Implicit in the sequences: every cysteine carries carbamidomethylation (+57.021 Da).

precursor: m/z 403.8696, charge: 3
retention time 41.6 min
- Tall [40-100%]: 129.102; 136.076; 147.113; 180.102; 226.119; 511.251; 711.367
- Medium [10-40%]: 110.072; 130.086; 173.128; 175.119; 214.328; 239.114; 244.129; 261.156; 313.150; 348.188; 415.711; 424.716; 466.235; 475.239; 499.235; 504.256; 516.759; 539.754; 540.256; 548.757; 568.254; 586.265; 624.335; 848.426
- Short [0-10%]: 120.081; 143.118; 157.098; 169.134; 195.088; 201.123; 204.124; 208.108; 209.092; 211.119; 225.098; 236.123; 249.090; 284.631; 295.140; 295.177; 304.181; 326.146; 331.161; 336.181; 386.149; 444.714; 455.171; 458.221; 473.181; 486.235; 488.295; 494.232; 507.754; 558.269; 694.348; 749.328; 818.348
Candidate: LM[+15.9949]THSLYSNK
Assignment confidence: 0.99
Not ruled out: none in contention
Mods: oxidation on M2; Molecular formula: C52H84N14O17S; Intensity explained: 71%; Bonds covered: 9 of 9; Neutral mass: 1208.587 Da
Peaks accounted for: 147.113: y1 +K | 261.156: y2 +N | 348.188: y3 +S | 511.251: y4 +Y | 624.335: y5 +L | 711.367: y6 +S | 848.426: y7 +H | 424.716: y7²⁺ | 475.239: y8²⁺ +T | 548.757: y9²⁺ +M[+15.9949] | 499.235: b4 | 586.265: b5 +S | 129.102: y1-H2O | 130.086: y1-NH3 | 244.129: y2-NH3 | 331.161: y3-NH3 | 415.711: y7-H2O²⁺ | 466.235: y8-H2O²⁺ | 516.759: y9-CH4SO²⁺ | 539.754: y9-H2O²⁺ | 568.254: b5-H2O | 284.631: b5-H2O²⁺ | 558.269: a5 | 173.128: int. SL-CO | 201.123: int. SL | 211.119: int. TH-CO | 225.098: int. HS | 239.114: int. TH | 249.090: int. M[+15.9949]T | 326.146: int. THS | 386.149: int. M[+15.9949]TH | 473.181: int. M[+15.9949]THS | 110.072: H immonium | 136.076: Y immonium | 540.256: y9-H2O²⁺+i

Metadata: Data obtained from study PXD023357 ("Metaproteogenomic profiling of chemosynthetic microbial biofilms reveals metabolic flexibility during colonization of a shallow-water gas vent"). Proteolysis: trypsin.